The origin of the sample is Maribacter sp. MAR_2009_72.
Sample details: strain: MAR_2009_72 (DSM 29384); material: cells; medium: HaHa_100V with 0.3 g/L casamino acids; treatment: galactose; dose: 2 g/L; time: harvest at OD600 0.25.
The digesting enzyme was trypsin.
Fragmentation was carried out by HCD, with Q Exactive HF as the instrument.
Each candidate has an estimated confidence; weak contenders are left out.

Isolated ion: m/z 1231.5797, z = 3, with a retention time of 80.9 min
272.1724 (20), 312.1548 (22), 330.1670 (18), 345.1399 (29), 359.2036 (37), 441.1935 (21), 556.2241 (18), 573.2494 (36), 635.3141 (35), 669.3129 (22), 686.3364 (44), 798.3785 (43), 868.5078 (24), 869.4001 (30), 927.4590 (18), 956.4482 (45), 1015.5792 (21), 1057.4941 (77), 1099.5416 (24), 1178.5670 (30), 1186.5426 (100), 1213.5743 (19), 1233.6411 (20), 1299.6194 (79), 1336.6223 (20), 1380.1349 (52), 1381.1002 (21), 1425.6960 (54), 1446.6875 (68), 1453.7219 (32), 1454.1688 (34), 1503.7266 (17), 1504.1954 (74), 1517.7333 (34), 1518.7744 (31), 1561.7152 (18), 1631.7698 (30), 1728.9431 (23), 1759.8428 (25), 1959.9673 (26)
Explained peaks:
m/z 272.1724: y2
m/z 359.2036: y3
m/z 635.3141: y5
m/z 798.3785: y6
m/z 956.4482: y8
m/z 1057.4941: y9
m/z 1186.5426: y10
m/z 1299.6194: y11
m/z 1446.6875: y12
m/z 1517.7333: y13
m/z 1631.7698: y14
m/z 1759.8428: y15
m/z 1959.9673: y17
m/z 1099.5416: y19²⁺
m/z 1178.5670: y21²⁺
m/z 1336.6223: y24²⁺
m/z 1380.1349: y25²⁺
m/z 1504.1954: y27²⁺
m/z 330.1670: b3
m/z 573.2494: b5
m/z 686.3364: b6
m/z 312.1548: b3-H2O
m/z 441.1935: b4-H2O
m/z 556.2241: b5-NH3
m/z 669.3129: b6-NH3
m/z 345.1399: internal-TEN
Ranking:
* DLTENITFSSNN(deam)SATHSLQNAFLETSAYFESPR (confidence 60%)
* DLTENITFSSN(deam)NSATHSLQNAFLETSAYFESPR (confidence 40%)
Protein match: TonB-linked outer membrane protein, SusC/RagA family (SAMN05192540_0482, A0A1H4JNK1); Location: 373-405; Neutral mass: 3691.717 Da